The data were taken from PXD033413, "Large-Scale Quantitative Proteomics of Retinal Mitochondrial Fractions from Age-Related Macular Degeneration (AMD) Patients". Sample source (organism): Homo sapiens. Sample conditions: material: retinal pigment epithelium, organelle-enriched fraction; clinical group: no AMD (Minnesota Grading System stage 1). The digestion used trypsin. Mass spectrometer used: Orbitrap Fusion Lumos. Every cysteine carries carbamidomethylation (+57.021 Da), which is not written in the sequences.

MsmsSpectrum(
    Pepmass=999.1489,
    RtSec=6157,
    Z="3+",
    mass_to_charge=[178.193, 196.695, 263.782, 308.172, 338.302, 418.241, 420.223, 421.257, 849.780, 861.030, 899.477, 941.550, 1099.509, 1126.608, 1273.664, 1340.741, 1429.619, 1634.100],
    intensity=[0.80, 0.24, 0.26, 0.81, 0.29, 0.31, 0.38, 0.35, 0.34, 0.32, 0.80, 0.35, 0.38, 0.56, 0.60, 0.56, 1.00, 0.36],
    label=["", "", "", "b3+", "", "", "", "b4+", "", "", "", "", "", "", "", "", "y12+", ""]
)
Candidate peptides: {"AVHLFVDSLVNQDKPSFAFQCTDSNR": "60%", "something unlisted": "40%"}
Measured neutral mass: 2994.425 Da